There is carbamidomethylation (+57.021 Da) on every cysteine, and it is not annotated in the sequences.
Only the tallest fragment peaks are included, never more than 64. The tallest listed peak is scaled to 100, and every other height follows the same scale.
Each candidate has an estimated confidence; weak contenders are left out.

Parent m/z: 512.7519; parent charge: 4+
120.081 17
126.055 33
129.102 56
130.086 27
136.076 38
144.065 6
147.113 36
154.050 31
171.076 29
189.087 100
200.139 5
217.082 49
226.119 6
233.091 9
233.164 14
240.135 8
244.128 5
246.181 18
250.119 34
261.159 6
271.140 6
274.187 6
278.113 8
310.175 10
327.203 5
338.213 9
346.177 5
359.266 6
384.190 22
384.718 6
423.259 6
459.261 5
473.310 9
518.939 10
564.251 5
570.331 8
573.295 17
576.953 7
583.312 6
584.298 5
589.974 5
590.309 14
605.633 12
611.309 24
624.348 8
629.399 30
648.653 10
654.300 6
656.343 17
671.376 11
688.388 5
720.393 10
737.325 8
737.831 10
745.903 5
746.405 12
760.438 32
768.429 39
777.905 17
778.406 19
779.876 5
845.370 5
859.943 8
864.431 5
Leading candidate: SENYDKFM(+15.99)EKMGVNIVK [95%]
Formula: C89H142N22O29S2
Calculated monoisotopic mass: 2046.9754 Da
Mass error: +1.5 ppm
Protein match: Fatty acid-binding protein, intestinal (FABP2, P12104)
Protein positions: 12-28
Precursor neutral mass: 2046.978 Da
Order not fixed by the main ion series: S1-E2, F7-K10, G12-V13
Assigned peaks: 120.081 Imm-F; 129.102 y1-H2O; 130.086 y1-NH3; 136.076 Imm-Y; 147.113 y1; 189.087 a2; 217.082 b2; 244.128 int. DK; 246.181 y2; 250.119 int. NY-CO; 271.140 int. GVN; 278.113 int. NY; 327.203 int. VNI; 359.266 y3; 473.310 y4; 518.939 y13^3; 573.295 y14^3; 611.309 y15^3; 624.348 y11-CH4SO^2; 629.399 y6; 656.343 y11^2; 688.388 y12-CH4SO^2; 720.393 y12^2; 745.903 y13-CH4SO^2; 760.438 y7; 777.905 y13^2; 778.406 y13^2+i; 845.370 b14^2

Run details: Sample source (organism): Homo sapiens. Digestion enzyme: trypsin. Fragmented by HCD.